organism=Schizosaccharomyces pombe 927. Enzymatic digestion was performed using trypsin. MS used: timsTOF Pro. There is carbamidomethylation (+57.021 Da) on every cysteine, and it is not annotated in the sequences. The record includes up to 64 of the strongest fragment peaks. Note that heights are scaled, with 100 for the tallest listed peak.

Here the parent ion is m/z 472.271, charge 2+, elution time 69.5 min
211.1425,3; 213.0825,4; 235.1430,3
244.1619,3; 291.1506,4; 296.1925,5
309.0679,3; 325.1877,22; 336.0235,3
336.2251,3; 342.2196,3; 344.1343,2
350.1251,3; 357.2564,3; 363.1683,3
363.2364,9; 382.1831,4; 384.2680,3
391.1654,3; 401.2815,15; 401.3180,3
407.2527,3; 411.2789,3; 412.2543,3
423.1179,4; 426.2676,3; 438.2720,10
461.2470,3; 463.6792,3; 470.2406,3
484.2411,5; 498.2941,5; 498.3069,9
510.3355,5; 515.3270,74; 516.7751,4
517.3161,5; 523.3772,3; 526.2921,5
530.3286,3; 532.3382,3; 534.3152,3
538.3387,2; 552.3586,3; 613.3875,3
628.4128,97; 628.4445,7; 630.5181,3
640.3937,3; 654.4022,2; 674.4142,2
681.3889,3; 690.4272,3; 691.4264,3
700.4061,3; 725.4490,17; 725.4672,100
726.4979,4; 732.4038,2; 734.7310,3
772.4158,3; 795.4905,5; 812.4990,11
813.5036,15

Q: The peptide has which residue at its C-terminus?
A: Arginine [R].

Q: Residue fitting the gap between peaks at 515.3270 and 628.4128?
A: The gap is 113.0858, which matches leucine or isoleucine (L/I), residue mass 113.0841.

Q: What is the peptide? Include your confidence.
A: MSPINLLR, 99%

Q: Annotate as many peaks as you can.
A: [(211.1425, "PI internal"), (325.1877, "PIN internal"), (363.2364, "y6++"), (401.2815, "y3"), (438.2720, "PINL internal"), (498.3069, "y4-NH3"), (515.3270, "y4"), (628.4128, "y5"), (725.4672, "y6"), (812.4990, "y7")]

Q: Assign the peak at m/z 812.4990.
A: That's y7 at m/z 812.4990, in other words the last 7 residues (SPINLLR), charge 1+.

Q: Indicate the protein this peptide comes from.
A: Folic acid synthesis protein fol1 (fol1, Q4LB35), residues 359 to 366.

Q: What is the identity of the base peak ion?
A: The peak at m/z 725.4672 is the ion y6, which here means the last 6 residues (PINLLR), charge 1+.

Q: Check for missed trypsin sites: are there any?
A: No missed cleavages.